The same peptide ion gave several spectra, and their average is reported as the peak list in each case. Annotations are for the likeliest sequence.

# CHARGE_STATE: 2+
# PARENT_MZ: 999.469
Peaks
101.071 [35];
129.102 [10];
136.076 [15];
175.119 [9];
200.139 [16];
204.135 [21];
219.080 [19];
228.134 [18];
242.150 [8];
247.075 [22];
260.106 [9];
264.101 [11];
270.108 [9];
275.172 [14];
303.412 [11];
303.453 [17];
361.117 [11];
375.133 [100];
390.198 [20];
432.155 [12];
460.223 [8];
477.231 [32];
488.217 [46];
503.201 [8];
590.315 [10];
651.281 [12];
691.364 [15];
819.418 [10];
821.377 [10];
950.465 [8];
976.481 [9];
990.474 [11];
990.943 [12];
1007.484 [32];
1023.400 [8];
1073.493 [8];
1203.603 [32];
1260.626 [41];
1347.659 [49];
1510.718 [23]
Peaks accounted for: 204.135 y2 | 275.172 y3 | 390.198 y4 | 477.231 y5 | 590.315 y6 | 691.364 y7 | 819.418 y8 | 950.465 y9 | 1007.484 y10 | 1203.603 y12 | 1260.626 y13 | 1347.659 y14 | 1510.718 y15 | 247.075 b2 | 375.133 b3 | 488.217 b4 | 651.281 b5 | 129.102 y1-H2O | 219.080 a2 | 460.223 a4 | 990.474 precursor-H2O 2+ | 242.150 int QL | 260.106 int MQ | 101.071 immonium Q | 136.076 immonium Y
Rank 1: DMQLYSGPVGMQTLSN[Deamidated]AGK (99%)
Intensity explained: 78%; Cleavages seen: 15 of 18

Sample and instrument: Biological source: Escherichia coli. Precursors were fragmented using HCD.